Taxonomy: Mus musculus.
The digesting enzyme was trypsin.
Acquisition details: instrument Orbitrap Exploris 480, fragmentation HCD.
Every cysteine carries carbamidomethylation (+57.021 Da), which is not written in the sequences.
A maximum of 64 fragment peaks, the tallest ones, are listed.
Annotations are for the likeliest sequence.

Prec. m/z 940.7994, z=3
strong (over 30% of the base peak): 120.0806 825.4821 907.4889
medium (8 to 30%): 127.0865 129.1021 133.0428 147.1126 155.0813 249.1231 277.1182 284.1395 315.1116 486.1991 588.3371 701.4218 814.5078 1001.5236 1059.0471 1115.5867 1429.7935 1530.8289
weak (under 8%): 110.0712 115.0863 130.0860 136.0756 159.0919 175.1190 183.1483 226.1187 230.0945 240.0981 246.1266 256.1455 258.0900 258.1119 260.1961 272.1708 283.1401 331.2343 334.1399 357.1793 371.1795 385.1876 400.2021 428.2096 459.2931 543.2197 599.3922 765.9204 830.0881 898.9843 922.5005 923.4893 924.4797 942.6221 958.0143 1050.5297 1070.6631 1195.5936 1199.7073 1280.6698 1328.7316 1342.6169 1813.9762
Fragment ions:
m/z 120.0806: imm F
m/z 127.0865: internal-GP-CO
m/z 129.1021: y1-H2O+
m/z 130.0860: y1-NH3+
m/z 133.0428: imm C(cam)
m/z 147.1126: y1+
m/z 155.0813: internal-GP
m/z 159.0919: imm W
m/z 230.0945: internal-PC-CO
m/z 249.1231: a2+
m/z 256.1455: internal-PW-CO
m/z 258.0900: internal-PC
m/z 260.1961: y2+
m/z 277.1182: b2+
m/z 284.1395: internal-PW
m/z 315.1116: internal-GPC
m/z 331.2343: y3+
m/z 334.1399: b3+
m/z 385.1876: internal-TPW
m/z 459.2931: y4+
m/z 486.1991: internal-PCID
m/z 588.3371: y5+
m/z 701.4218: y6+
m/z 765.9204: y13++
m/z 814.5078: y7+
m/z 898.9843: y15-NH3++
m/z 907.4889: y15++
m/z 958.0143: y16++
m/z 1001.5236: y17++
m/z 1050.5297: y18-NH3++
m/z 1059.0471: y18++
m/z 1070.6631: y9+
m/z 1115.5867: y19++
m/z 1195.5936: y20++
m/z 1199.7073: y10+
m/z 1328.7316: y11+
m/z 1429.7935: y12+
m/z 1530.8289: y13+
m/z 1813.9762: y15+
Match: FEGPCIDSTPWTTEEQKLLEQALK
Probability correct: 99%
PTMs: only the fixed ones | Mass error: +2.7 ppm | Explained intensity: 65% | Cleavages seen: 20 of 23 | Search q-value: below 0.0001 | Source protein: DnaJ homolog subfamily C member 2 (Dnajc2, P54103) | Protein's organism: Mus musculus | Observed mass: 2819.376 Da | Order not fixed by the main ion series: F1-E2, P10-W11, Q16-K17